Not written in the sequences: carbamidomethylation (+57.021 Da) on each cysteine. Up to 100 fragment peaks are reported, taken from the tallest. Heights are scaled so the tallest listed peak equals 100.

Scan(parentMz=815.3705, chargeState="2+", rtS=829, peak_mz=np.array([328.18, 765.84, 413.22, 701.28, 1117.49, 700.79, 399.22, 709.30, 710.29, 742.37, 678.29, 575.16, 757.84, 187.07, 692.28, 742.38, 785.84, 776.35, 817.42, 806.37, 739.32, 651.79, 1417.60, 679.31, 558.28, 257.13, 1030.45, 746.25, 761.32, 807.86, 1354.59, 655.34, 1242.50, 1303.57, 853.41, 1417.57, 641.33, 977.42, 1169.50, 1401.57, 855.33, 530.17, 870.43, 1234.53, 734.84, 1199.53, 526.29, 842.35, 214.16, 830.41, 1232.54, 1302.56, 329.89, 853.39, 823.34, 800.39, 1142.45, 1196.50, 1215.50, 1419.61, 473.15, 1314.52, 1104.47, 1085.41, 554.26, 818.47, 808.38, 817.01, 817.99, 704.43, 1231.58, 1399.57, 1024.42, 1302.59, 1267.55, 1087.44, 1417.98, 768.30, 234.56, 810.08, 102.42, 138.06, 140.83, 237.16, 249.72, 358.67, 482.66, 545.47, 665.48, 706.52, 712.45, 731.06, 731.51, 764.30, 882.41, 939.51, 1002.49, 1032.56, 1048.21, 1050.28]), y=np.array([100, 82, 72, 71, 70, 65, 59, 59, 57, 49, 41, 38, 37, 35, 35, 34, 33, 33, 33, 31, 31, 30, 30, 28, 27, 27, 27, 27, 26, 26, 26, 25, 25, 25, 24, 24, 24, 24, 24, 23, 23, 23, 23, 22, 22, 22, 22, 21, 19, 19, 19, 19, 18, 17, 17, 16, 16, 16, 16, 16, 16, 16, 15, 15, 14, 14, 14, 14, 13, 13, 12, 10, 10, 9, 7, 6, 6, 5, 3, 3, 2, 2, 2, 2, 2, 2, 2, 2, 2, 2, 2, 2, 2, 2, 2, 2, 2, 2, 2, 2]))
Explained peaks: 413.22 y3, 526.29 y4, 655.34 y5, 742.37 y6, 870.43 y7, 1030.45 y8, 1117.49 y9, 1302.56 y11, 651.79 y11++, 1417.60 y12, 709.30 y12++, 765.84 y13++, 328.18 b3, 399.22 b4, 1104.47 b10, 1354.59 b12, 853.41 y7-NH3, 1399.57 y12-H2O, 700.79 y12-NH3++, 1087.44 b10-NH3, 1199.53 b11-H2O, 806.37 prec-H2O++, 1303.57 y11 isotope
Proposed peptide: VLDANSCQSELHEK (very strong)
Modified residues: only the fixed ones
Elemental formula: C66H108N20O26S
Calculated monoisotopic mass: 1628.7464 Da
Backbone bonds with an ion: 12 of 13
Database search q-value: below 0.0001
Protein's organism: Homo sapiens
Neutral mass: 1628.726 Da

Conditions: Derived from Homo sapiens. The sample: material: esophagogastric junction tissue. Digestion was done with trypsin. What were the spectra measured on? autoflex.